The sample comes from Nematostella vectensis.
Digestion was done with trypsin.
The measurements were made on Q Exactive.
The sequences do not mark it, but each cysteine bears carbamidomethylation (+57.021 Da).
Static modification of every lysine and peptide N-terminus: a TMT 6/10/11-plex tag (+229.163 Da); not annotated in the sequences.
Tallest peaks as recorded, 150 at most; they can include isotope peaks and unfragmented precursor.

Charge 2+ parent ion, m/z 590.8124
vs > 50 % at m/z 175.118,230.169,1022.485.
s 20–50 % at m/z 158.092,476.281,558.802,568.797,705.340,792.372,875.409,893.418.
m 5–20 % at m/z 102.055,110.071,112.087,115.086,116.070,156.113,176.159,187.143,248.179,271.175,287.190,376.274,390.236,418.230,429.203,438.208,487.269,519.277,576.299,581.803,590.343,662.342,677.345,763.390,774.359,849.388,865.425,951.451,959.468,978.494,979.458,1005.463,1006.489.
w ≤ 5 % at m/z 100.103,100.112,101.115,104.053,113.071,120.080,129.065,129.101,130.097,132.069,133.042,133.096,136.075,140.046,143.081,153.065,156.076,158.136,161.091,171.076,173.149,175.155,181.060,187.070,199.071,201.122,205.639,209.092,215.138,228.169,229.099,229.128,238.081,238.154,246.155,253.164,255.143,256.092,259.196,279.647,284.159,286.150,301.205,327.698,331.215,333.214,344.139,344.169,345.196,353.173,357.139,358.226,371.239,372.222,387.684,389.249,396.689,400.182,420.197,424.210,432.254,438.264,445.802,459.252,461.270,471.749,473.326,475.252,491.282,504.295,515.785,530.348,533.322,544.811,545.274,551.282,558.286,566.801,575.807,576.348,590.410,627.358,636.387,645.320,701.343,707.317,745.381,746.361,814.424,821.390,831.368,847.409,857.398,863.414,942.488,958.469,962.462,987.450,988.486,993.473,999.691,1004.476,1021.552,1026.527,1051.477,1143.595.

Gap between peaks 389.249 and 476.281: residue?
The peaks are 87.032 apart, matching serine (S) with residue mass 87.032.

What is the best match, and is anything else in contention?
GMTGESTLR
Confidence: high

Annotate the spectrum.
175.12 -> y1+; 389.25 -> y3+; 476.28 -> y4+; 662.34 -> y6+; 763.39 -> y7+; 287.19 -> b1+; 418.23 -> b2+; 519.28 -> b3+; 576.30 -> b4+; 705.34 -> b5+; 792.37 -> b6+; 893.42 -> b7+; 158.09 -> y1-NH3+; 271.18 -> y2-NH3+; 371.24 -> y3-H2O+; 372.22 -> y3-NH3+; 459.25 -> y4-NH3+; 645.32 -> y6-NH3+; 745.38 -> y7-H2O+; 746.36 -> y7-NH3+; 558.29 -> b4-H2O+; 774.36 -> b6-H2O+; 875.41 -> b7-H2O+; 988.49 -> b8-H2O+; 259.20 -> a1+; 390.24 -> a2+; 491.28 -> a3+; 677.35 -> a5+; 865.43 -> a7+; 581.80 -> prec-H2O++; 187.07 -> int GE; 187.14 -> int TL-CO; 215.14 -> int TL; 102.06 -> immonium E; 104.05 -> immonium M; 112.09 -> immonium R-NH3; 230.17 -> intact tag

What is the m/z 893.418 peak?
You are looking at b7+ at m/z 893.418, which corresponds to the first 7 residues (GMTGEST), charge 1+.

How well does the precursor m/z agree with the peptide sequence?
Theoretical m/z 590.8133; mass error -1.5 ppm.

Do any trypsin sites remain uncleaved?
There are none.

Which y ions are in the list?
y1, y3, y4, y6 and y7.